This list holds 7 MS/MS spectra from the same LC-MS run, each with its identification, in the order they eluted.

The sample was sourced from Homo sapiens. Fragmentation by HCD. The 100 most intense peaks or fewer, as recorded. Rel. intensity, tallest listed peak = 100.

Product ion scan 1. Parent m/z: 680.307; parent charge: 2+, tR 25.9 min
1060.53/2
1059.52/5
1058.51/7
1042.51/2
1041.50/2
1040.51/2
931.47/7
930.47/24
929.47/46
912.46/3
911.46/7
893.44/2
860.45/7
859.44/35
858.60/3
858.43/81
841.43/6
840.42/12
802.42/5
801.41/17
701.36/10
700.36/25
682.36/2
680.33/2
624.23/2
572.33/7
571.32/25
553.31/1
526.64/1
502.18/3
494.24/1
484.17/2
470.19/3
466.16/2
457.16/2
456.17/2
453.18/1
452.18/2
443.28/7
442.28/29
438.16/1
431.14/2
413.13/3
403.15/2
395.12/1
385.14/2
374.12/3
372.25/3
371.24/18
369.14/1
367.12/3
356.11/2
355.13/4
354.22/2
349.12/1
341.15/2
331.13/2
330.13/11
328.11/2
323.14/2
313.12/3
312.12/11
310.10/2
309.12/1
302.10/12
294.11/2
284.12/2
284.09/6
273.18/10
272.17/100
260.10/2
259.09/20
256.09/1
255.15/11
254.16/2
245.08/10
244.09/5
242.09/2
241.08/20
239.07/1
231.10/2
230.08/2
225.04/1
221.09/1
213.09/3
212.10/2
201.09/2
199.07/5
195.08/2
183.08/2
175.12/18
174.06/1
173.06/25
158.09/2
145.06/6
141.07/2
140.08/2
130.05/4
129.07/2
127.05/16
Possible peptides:
#1 GDEEAGTEEAVPR | 0.99
Peak labels:
int(AG): 129.07
a2: 145.06
y1-NH3: 158.09
b2: 173.06
b2 iso1: 174.06
y1: 175.12
int(EA-H2O): 183.08
int(EA): 201.09
int(TE-H2O): 213.09
int(TE): 231.10
int(EE-H2O): 241.08
int(EE-H2O) iso1: 242.09
int(DE): 245.08
y2-H2O: 254.16
y2-NH3: 255.15
int(EE): 259.09
int(EE) iso1: 260.10
y2: 272.17
y2 iso1: 273.18
b3-H2O: 284.09
b3: 302.10
int(EEA-H2O): 312.12
int(EEA-H2O) iso1: 313.12
int(EEA): 330.13
int(EEA) iso1: 331.13
int(DEE-H2O): 356.11
y3: 371.24
y3 iso1: 372.25
int(DEE): 374.12
a4: 403.15
b4-H2O: 413.13
b4: 431.14
y4: 442.28
y4 iso1: 443.28
b5-H2O: 484.17
b5: 502.18
y5-H2O: 553.31
y5: 571.32
y5 iso1: 572.33
y6-H2O: 682.36
y6: 700.36
y6 iso1: 701.36
y7: 801.41
y7 iso1: 802.42
y8-H2O: 840.42
y8-H2O iso1: 841.43
y8: 858.43
y8 iso1: 859.44
y8 iso2: 860.45
y9-H2O: 911.46
y9-H2O iso1: 912.46
y9: 929.47
y9 iso1: 930.47
y9 iso2: 931.47
y10-H2O: 1040.51
y10-NH3: 1041.50
y10: 1058.51
y10 iso1: 1059.52
y10 iso2: 1060.53

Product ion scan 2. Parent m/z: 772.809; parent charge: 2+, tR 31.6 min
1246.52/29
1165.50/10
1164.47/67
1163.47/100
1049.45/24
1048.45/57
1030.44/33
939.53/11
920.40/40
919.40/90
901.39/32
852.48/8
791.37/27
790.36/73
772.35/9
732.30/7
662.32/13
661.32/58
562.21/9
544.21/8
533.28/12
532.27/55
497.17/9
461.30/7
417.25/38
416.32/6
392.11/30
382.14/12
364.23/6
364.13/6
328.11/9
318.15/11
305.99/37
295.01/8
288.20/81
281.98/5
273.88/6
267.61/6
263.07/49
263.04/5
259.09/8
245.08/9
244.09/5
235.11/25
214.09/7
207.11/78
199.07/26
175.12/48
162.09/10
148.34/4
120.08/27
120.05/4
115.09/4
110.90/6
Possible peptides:
#1 SFM[Oxidation]DEEEEDEIR | 0.99
Peak labels:
immonium F: 120.08
y1: 175.12
a2: 207.11
b2: 235.11
int(DE): 245.08
int(EE): 259.09
int(M[Oxidation]D): 263.07
y2: 288.20
b3-CH4SO: 318.15
b3-H2O: 364.13
b3: 382.14
int(M[Oxidation]DE): 392.11
y3: 417.25
b4: 497.17
y4: 532.27
y4 iso1: 533.28
b5-CH4SO: 562.21
y5: 661.32
y5 iso1: 662.32
y6: 790.36
y6 iso1: 791.37
y7-H2O: 901.39
y7: 919.40
y7 iso1: 920.40
y8-H2O: 1030.44
y8: 1048.45
y8 iso1: 1049.45
y9: 1163.47
y9 iso1: 1164.47
y10-CH4SO: 1246.52

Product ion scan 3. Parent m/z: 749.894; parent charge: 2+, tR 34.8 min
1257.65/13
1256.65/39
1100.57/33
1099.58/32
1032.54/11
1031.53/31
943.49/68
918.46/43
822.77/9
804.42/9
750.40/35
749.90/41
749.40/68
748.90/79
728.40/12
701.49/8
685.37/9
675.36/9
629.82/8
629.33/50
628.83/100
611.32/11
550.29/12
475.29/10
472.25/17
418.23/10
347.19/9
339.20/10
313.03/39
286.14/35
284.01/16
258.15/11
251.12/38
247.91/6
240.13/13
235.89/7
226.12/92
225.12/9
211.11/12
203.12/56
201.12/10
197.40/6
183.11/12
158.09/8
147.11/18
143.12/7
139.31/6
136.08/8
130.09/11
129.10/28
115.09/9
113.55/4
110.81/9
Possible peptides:
#1 [Acetyl]-SLPQLNEKEAAEK | 0.99
Peak labels:
y1-H2O: 129.10
y1-NH3: 130.09
y1: 147.11
b2-H2O: 225.12
y2-H2O: 258.15
int(LPQ): 339.20
y3: 347.19
y4: 418.23
y11(2+): 628.83
y11(2+) iso1: 629.33
y6: 675.36
y12(2+): 685.37
y7: 804.42
y8: 918.46
y9: 1031.53
y9 iso1: 1032.54
y11: 1256.65
y11 iso1: 1257.65

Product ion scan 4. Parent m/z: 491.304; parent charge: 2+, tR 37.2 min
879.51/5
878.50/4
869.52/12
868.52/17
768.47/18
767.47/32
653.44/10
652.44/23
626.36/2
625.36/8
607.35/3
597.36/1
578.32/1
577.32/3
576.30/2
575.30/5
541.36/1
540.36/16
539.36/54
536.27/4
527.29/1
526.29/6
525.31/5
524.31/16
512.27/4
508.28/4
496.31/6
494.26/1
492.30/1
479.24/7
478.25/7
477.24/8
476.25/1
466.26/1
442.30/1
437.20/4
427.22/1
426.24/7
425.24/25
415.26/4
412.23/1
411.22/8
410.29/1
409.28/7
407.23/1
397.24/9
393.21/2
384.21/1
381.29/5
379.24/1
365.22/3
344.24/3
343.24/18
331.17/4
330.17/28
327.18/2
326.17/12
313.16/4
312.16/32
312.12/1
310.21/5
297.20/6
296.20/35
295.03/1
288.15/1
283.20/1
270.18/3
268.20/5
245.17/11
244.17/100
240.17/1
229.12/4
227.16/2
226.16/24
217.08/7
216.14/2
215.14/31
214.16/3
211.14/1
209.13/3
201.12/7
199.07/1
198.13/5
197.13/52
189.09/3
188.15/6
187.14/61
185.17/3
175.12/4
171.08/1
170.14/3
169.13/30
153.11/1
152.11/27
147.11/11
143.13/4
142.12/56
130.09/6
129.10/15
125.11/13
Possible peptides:
#1 LTDLPVVPK | 0.99
Peak labels:
y1-H2O: 129.10
y1-NH3: 130.09
y1: 147.11
a2: 187.14
a2 iso1: 188.15
int(TD-CO): 189.09
b2-H2O: 197.13
b2-H2O iso1: 198.13
int(TD-H2O): 199.07
int(DL-CO): 201.12
int(LP): 211.14
b2: 215.14
b2 iso1: 216.14
int(TD): 217.08
y2-H2O: 226.16
y2-H2O iso1: 227.16
int(DL): 229.12
y2: 244.17
y2 iso1: 245.17
y5(2+): 270.18
int(PVV): 296.20
int(PVV) iso1: 297.20
int(LPV): 310.21
b3-H2O: 312.16
b3-H2O iso1: 313.16
int(DLP): 326.17
int(DLP) iso1: 327.18
b3: 330.17
b3 iso1: 331.17
y3: 343.24
y3 iso1: 344.24
int(LPVV): 409.28
int(LPVV) iso1: 410.29
b4-H2O: 425.24
b4-H2O iso1: 426.24
int(TDLP): 427.22
y4: 442.30
y5: 539.36
y5 iso1: 540.36
y5 iso2: 541.36
y6: 652.44
y6 iso1: 653.44
y7: 767.47
y7 iso1: 768.47
y8: 868.52
y8 iso1: 869.52

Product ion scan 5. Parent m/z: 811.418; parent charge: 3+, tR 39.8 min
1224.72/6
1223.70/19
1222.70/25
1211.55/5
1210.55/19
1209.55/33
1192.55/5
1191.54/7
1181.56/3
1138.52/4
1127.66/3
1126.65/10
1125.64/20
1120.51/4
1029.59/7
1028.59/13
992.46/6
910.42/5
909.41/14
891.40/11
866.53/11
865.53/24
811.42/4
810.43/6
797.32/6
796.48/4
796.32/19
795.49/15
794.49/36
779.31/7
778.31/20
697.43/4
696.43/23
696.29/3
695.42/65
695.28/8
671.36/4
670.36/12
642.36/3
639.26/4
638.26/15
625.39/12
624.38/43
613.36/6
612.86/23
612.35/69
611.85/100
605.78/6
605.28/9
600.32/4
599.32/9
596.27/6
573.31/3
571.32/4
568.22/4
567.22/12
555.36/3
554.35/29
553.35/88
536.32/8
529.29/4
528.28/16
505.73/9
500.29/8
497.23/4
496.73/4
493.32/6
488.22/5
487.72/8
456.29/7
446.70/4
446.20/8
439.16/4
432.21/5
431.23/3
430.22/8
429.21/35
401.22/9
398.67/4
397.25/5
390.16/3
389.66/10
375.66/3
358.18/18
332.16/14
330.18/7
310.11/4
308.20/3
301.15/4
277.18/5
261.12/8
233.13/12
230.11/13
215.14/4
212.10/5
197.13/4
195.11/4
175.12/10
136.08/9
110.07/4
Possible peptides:
#1 HGDEGAAGTITQAPPYAVAAPPLAR with an M+1 precursor | 0.90
Peak labels:
immonium H: 110.07
immonium Y: 136.08
y1: 175.12
int(PP): 195.11
int(TI-H2O): 197.13
int(TQ-H2O): 212.10
int(TI): 215.14
int(TQ): 230.11
int(PY-CO): 233.13
int(PY): 261.12
y5(2+): 277.18
int(TQA): 301.15
int(PPL): 308.20
b3: 310.11
int(PYA): 332.16
int(PPY): 358.18
b9-H2O(2+): 389.66
b9-H2O(2+) iso1: 390.16
b9(2+): 398.67
int(APPY): 429.21
int(APPY) iso1: 430.22
int(PYAV): 431.23
b4: 439.16
b10-H2O(2+): 446.20
b10-H2O(2+) iso1: 446.70
y4: 456.29
b11-H2O(2+): 496.73
b11-H2O(2+) iso1: 497.23
b11(2+): 505.73
int(PPYAV): 528.28
int(PPYAV) iso1: 529.29
y5-NH3: 536.32
y5: 553.35
y5 iso1: 554.35
y5 iso2: 555.36
b6: 567.22
b6 iso1: 568.22
int(PYAVAA): 573.31
int(PPYAVA): 599.32
int(PPYAVA) iso1: 600.32
b13(2+): 605.28
b13(2+) iso1: 605.78
y12(2+): 611.85
y12(2+) iso1: 612.35
y12(2+) iso2: 612.86
y12(2+) iso3: 613.36
y6: 624.38
y6 iso1: 625.39
b7: 638.26
b7 iso1: 639.26
b8: 695.28
y7: 695.42
b8 iso1: 696.29
y7 iso1: 696.43
y7 iso2: 697.43
b9-H2O: 778.31
b9-H2O iso1: 779.31
y8: 794.49
y8 iso1: 795.49
b9: 796.32
b9 iso1: 797.32
y9: 865.53
y9 iso1: 866.53
b10-H2O: 891.40
b10: 909.41
b10 iso1: 910.42
y10: 1028.59
y10 iso1: 1029.59
b12-H2O: 1120.51
y11: 1125.64
y11 iso1: 1126.65
y11 iso2: 1127.66
b12: 1138.52
a13: 1181.56
b13-H2O: 1191.54
b13-H2O iso1: 1192.55
b13: 1209.55
b13 iso1: 1210.55
b13 iso2: 1211.55
y12: 1222.70
y12 iso1: 1223.70

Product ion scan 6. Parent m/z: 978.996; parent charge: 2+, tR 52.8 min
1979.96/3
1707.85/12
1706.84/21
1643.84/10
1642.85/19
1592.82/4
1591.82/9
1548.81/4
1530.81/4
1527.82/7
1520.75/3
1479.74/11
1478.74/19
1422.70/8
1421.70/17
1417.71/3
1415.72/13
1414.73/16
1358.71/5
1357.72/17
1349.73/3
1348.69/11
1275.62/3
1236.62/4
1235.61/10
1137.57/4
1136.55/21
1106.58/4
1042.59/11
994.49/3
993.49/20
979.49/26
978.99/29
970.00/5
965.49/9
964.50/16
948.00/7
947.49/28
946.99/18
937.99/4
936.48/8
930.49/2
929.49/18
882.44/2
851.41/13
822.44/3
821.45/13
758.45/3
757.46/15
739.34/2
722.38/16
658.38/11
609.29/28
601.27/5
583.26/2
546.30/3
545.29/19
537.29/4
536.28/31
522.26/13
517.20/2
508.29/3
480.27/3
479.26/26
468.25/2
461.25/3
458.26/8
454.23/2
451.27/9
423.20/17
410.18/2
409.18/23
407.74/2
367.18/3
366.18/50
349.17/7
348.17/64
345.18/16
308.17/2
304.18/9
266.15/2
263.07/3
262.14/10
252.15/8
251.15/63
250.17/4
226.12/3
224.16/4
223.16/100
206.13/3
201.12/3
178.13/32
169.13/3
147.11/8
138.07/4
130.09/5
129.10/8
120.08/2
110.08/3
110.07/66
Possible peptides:
#1 HIDLGPSMLGDVLSIM[Oxidation]DK | 0.99
Peak labels:
immonium H: 110.07
y1-H2O: 129.10
y1-NH3: 130.09
y1: 147.11
int(LS): 201.12
a2: 223.16
a2 iso1: 224.16
b2: 251.15
b2 iso1: 252.15
y2: 262.14
int(M[Oxidation]D): 263.07
y3-CH4SO: 345.18
b3-H2O: 348.17
b3-H2O iso1: 349.17
b3: 366.18
b3 iso1: 367.18
y3: 409.18
y3 iso1: 410.18
a4: 451.27
y4-CH4SO: 458.26
b4-H2O: 461.25
b4: 479.26
b4 iso1: 480.27
a5: 508.29
y4: 522.26
b5: 536.28
b5 iso1: 537.29
y5-CH4SO: 545.29
y5-CH4SO iso1: 546.30
int(PSMLGD): 601.27
y5: 609.29
y6-CH4SO: 658.38
y6: 722.38
y7: 821.45
y7 iso1: 822.44
b8: 851.41
y9-CH4SO: 929.49
y9-CH4SO iso1: 930.49
y8: 936.48
p-CH4SO(2+): 946.99
p-CH4SO(2+) iso1: 947.49
p-CH4SO(2+) iso2: 948.00
b9: 964.50
b9 iso1: 965.49
p-H2O(2+): 970.00
p(2+): 978.99
p(2+) iso1: 979.49
y9: 993.49
y9 iso1: 994.49
y10-CH4SO: 1042.59
y10: 1106.58
b11: 1136.55
b12: 1235.61
b12 iso1: 1236.62
b13: 1348.69
y14-CH4SO: 1414.73
y14-CH4SO iso1: 1415.72
b14-H2O: 1417.71
y13: 1421.70
y13 iso1: 1422.70
y14: 1478.74
y14 iso1: 1479.74
y15-CH4SO: 1527.82
b15-H2O: 1530.81
b15: 1548.81
y15: 1591.82
y15 iso1: 1592.82
y16: 1706.84
y16 iso1: 1707.85

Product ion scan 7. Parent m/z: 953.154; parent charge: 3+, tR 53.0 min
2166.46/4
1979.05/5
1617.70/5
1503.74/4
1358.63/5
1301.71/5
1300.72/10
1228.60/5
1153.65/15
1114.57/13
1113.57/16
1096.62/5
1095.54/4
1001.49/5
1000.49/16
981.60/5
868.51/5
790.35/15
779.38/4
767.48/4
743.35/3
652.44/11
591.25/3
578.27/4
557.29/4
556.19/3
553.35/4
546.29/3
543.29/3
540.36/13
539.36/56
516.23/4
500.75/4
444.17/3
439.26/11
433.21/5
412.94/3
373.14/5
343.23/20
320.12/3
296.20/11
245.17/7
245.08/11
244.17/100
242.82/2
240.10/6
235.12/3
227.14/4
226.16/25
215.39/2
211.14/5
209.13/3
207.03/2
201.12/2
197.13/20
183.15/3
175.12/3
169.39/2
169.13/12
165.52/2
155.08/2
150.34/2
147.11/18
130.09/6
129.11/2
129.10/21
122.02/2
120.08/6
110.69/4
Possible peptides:
#1 GAAGPHSPDPLLDEQAFGDLTDLPVVPK with an M+1 precursor | 0.90
Peak labels:
immonium F: 120.08
y1-H2O: 129.10
y1-NH3: 130.09
y1: 147.11
int(GP): 155.08
int(PV-CO): 169.13
int(PL-CO): 183.15
int(PV): 197.13
int(PL): 211.14
y2-H2O: 226.16
y2-NH3: 227.14
int(PH): 235.12
y2: 244.17
int(DE): 245.08
y2 iso1: 245.17
int(PVV): 296.20
int(FGD): 320.12
y3: 343.23
int(DEQ): 373.14
int(FGDL): 433.21
int(DPLL): 439.26
int(DEQA): 444.17
b11(2+): 500.75
y5: 539.36
y5 iso1: 540.36
b12(2+): 557.29
b7: 578.27
y6: 652.44
b15(2+): 743.35
y7: 767.48
b9: 790.35
y8: 868.51
y9: 981.60
b11: 1000.49
b11 iso1: 1001.49
b12-H2O: 1095.54
y10: 1096.62
b12: 1113.57
b12 iso1: 1114.57
y11: 1153.65
b13: 1228.60
y12: 1300.72